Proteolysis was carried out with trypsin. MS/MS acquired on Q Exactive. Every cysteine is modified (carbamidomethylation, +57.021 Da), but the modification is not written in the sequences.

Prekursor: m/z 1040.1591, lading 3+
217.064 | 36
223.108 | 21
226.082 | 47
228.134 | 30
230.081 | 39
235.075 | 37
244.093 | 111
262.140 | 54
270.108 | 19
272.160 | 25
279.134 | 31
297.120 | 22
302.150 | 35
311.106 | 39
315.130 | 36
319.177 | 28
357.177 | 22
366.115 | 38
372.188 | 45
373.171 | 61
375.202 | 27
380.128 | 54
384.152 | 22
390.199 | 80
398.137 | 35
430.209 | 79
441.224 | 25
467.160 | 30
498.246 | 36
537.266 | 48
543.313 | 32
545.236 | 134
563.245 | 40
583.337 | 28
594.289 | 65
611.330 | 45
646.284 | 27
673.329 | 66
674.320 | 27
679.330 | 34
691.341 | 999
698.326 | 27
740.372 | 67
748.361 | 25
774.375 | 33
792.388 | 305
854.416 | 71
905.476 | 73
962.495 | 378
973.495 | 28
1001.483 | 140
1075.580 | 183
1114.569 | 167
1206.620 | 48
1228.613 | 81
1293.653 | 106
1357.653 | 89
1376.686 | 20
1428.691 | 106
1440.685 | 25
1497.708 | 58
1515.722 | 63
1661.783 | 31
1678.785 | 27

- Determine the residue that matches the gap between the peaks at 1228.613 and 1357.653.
  The gap equals 129.040 and corresponds to glutamate (E), which has a residue mass of 129.043.

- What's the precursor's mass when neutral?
  M = (m/z − 1.00728) × 3 = 3117.455 Da.

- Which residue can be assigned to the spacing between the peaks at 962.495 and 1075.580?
  gap=113.085; residue=leucine or isoleucine (L/I); residue mass=113.084

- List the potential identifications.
  GVFHGIENFINEASYM(ox)SMLGLTPGFQDK
Chance of being right: 99%

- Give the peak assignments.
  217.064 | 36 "M(ox)S-H2O internal"
223.108 | 21 "none"
226.082 | 47 "EN-H2O internal"
228.134 | 30 "IN internal"
230.081 | 39 "none"
235.075 | 37 "M(ox)S internal"
244.093 | 111 "EN internal"
262.140 | 54 "y2"
270.108 | 19 "none"
272.160 | 25 "GLT internal"
279.134 | 31 "none"
297.120 | 22 "NEA-H2O internal"
302.150 | 35 "PGF internal"
311.106 | 39 "YM(ox) internal"
315.130 | 36 "NEA internal"
319.177 | 28 "none"
357.177 | 22 "IEN internal"
366.115 | 38 "M(ox)SM internal"
372.188 | 45 "y3-H2O"
373.171 | 61 "y3-NH3"
375.202 | 27 "NFI internal"
380.128 | 54 "SYM(ox)-H2O internal"
384.152 | 22 "none"
390.199 | 80 "y3"
398.137 | 35 "SYM(ox) internal"
430.209 | 79 "PGFQ internal"
441.224 | 25 "b4"
467.160 | 30 "none"
498.246 | 36 "b5"
537.266 | 48 "y4"
543.313 | 32 "none"
545.236 | 134 "PGFQD internal"
563.245 | 40 "none"
583.337 | 28 "a6"
594.289 | 65 "y5"
611.330 | 45 "b6"
646.284 | 27 "none"
673.329 | 66 "y6-H2O"
674.320 | 27 "y6-NH3"
679.330 | 34 "b12++"
691.341 | 999 "y6"
698.326 | 27 "none"
740.372 | 67 "b7"
748.361 | 25 "none"
774.375 | 33 "y7-H2O"
792.388 | 305 "y7"
854.416 | 71 "b8"
905.476 | 73 "y8"
962.495 | 378 "y9"
973.495 | 28 "a9"
1001.483 | 140 "b9"
1075.580 | 183 "y10"
1114.569 | 167 "b10"
1206.620 | 48 "y11"
1228.613 | 81 "b11"
1293.653 | 106 "y12"
1357.653 | 89 "b12"
1376.686 | 20 "y13-CH4SO"
1428.691 | 106 "b13"
1440.685 | 25 "y13"
1497.708 | 58 "b14-H2O"
1515.722 | 63 "b14"
1661.783 | 31 "none"
1678.785 | 27 "b15"